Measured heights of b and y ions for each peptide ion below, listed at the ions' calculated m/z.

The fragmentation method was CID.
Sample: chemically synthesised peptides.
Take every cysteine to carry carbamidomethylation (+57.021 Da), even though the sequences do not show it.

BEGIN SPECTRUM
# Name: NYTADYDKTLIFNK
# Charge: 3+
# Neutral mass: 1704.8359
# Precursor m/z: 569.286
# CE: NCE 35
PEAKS
521.308	1.00 "y4"
408.224	0.51 "y3"
634.392	0.34 "y5"
735.440	0.25 "y6"
628.830	0.22 "y10^2+"
593.275	0.19 "b10^2+"
489.785	0.17 "y8^2+"
649.817	0.15 "b11^2+"
728.289	0.15 "b6"
261.156	0.10 "y2"
317.700	0.08 "y5^2+"
536.733	0.08 "b9^2+"
486.209	0.07 "b8^2+"
664.348	0.05 "y11^2+"
714.872	0.05 "y12^2+"
796.404	0.05 "y13^2+"
368.224	0.04 "y6^2+"
780.372	0.04 "b13^2+"
971.411	0.03 "b8"
1072.458	0.03 "b9"
1185.542	0.03 "b10"
END SPECTRUM

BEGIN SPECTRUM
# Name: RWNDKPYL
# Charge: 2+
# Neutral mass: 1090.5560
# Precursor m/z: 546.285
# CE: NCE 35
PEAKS
700.353	1.00 "b5"
572.258	0.99 "b4"
399.206	0.75 "b6^2+"
480.738	0.65 "b7^2+"
392.218	0.54 "y3"
520.313	0.53 "y4"
260.660	0.28 "y4^2+"
457.231	0.23 "b3"
295.165	0.17 "y2"
468.235	0.15 "y7^2+"
343.188	0.07 "b2"
375.195	0.02 "y6^2+"
935.462	0.02 "y7"
350.680	0.01 "b5^2+"
END SPECTRUM

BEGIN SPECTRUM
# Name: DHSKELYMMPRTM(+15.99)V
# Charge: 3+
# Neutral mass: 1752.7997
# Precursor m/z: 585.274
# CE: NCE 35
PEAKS
619.323	1.00 "y5"
751.364	0.36 "y12^2+"
750.364	0.28 "y6"
568.249	0.26 "b9^2+"
881.404	0.17 "y7"
818.868	0.16 "b13^2+"
502.729	0.14 "b8^2+"
253.093	0.12 "b2"
468.220	0.12 "b4"
437.209	0.08 "b7^2+"
1004.451	0.08 "b8"
310.165	0.07 "y5^2+"
522.270	0.07 "y4"
873.410	0.07 "b7"
375.685	0.05 "y6^2+"
710.347	0.05 "b6"
441.206	0.04 "y7^2+"
616.776	0.03 "b10^2+"
819.894	0.03 "y13^2+"
366.169	0.02 "y3"
579.279	0.02 "y9^2+"
694.826	0.02 "b11^2+"
1044.468	0.02 "y8"
1135.491	0.02 "b9"
340.125	0.01 "b3"
355.677	0.01 "b6^2+"
597.263	0.01 "b5"
707.848	0.01 "y11^2+"
745.350	0.01 "b12^2+"
END SPECTRUM

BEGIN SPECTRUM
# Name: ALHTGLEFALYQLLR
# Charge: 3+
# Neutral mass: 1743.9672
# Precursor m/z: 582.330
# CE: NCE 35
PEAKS
729.393	1.00 "b13^2+"
692.409	0.70 "y5"
785.935	0.66 "b14^2+"
470.748	0.62 "b9^2+"
527.290	0.44 "b10^2+"
529.346	0.35 "y4"
672.851	0.33 "b12^2+"
288.203	0.31 "y2"
940.489	0.24 "b9"
805.493	0.22 "y6"
401.287	0.21 "y3"
608.822	0.14 "b11^2+"
346.708	0.11 "y5^2+"
403.250	0.10 "y6^2+"
1053.573	0.10 "b10"
435.229	0.09 "b8^2+"
512.303	0.08 "y8^2+"
722.383	0.07 "b7"
175.119	0.06 "y1"
869.452	0.06 "b8"
438.769	0.05 "y7^2+"
876.530	0.04 "y7"
712.401	0.03 "y12^2+"
265.176	0.02 "y4^2+"
1216.636	0.01 "b11"
END SPECTRUM

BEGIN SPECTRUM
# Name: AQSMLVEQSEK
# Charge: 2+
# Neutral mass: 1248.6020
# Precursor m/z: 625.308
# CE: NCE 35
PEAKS
1050.514	1.00 "y9"
719.357	0.55 "y6"
832.441	0.40 "y7"
963.482	0.26 "y8"
491.246	0.17 "y4"
363.187	0.15 "y3"
200.103	0.14 "b2"
531.260	0.13 "b5"
887.429	0.09 "b8"
287.135	0.08 "b3"
759.371	0.08 "b7"
1103.504	0.05 "b10"
418.175	0.04 "b4"
589.790	0.04 "y10^2+"
276.155	0.03 "y2"
525.760	0.03 "y9^2+"
620.289	0.03 "y5"
974.461	0.03 "b9"
630.328	0.02 "b6"
310.648	0.01 "y5^2+"
END SPECTRUM

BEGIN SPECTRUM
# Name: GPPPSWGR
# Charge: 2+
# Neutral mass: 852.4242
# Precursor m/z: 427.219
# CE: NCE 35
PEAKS
699.357	1.00 "y6"
350.182	0.67 "y6^2+"
602.305	0.37 "y5"
155.081	0.24 "b2"
252.134	0.14 "b3"
418.220	0.09 "y3"
398.709	0.04 "y7^2+"
232.140	0.01 "y2"
253.130	0.01 "y4^2+"
622.298	0.01 "b6"
END SPECTRUM

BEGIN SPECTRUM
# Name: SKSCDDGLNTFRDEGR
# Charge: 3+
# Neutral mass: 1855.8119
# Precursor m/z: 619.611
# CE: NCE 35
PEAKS
821.350	1.00 "y14^2+"
582.791	0.44 "y10^2+"
640.305	0.24 "y11^2+"
777.834	0.21 "y13^2+"
813.347	0.17 "b14^2+"
361.183	0.09 "y3"
748.825	0.09 "b13^2+"
697.818	0.07 "y12^2+"
216.134	0.06 "b2"
232.140	0.06 "y2"
578.224	0.05 "b5"
693.251	0.05 "b6"
440.717	0.02 "y7^2+"
497.739	0.02 "y8^2+"
303.166	0.01 "b3"
863.356	0.01 "b8"
END SPECTRUM

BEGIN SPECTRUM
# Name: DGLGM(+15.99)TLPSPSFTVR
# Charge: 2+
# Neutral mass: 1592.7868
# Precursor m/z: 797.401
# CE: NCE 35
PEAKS
890.473	1.00 "y8"
704.328	0.26 "b7"
706.388	0.11 "y6"
1003.557	0.08 "y9"
1104.605	0.07 "y10"
888.413	0.04 "b9"
375.235	0.02 "y3"
490.197	0.02 "b5"
522.303	0.02 "y4"
591.244	0.02 "b6"
654.834	0.02 "y12^2+"
711.376	0.02 "y13^2+"
739.887	0.02 "y14^2+"
609.336	0.01 "y5"
626.324	0.01 "y11^2+"
1219.566	0.01 "b12"
1419.682	0.01 "b14"
END SPECTRUM

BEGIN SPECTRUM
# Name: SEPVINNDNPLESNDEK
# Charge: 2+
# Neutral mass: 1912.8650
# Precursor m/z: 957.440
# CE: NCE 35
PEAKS
849.402	1.00 "y15^2+"
1388.592	0.13 "y12"
931.437	0.11 "y8"
592.257	0.10 "y5"
1045.480	0.06 "y9"
1501.677	0.06 "y13"
721.300	0.05 "y6"
1274.550	0.05 "y11"
1322.622	0.05 "b12"
526.287	0.03 "b5"
1160.507	0.03 "y10"
413.203	0.02 "b4"
751.342	0.02 "y13^2+"
869.400	0.02 "b8"
983.443	0.02 "b9"
1193.580	0.02 "b11"
1638.724	0.02 "b15"
505.225	0.01 "y4"
640.330	0.01 "b6"
END SPECTRUM

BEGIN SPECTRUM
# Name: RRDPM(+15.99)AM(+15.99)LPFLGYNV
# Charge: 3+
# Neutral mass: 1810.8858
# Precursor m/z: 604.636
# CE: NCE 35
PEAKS
847.911	1.00 "b14^2+"
790.889	0.87 "b13^2+"
709.358	0.58 "b12^2+"
680.847	0.53 "b11^2+"
624.305	0.15 "b10^2+"
232.129	0.07 "y2"
502.244	0.07 "b8^2+"
452.214	0.04 "y4"
336.666	0.03 "b5^2+"
550.771	0.03 "b9^2+"
214.622	0.02 "b3^2+"
395.193	0.02 "y3"
809.419	0.02 "y7"
END SPECTRUM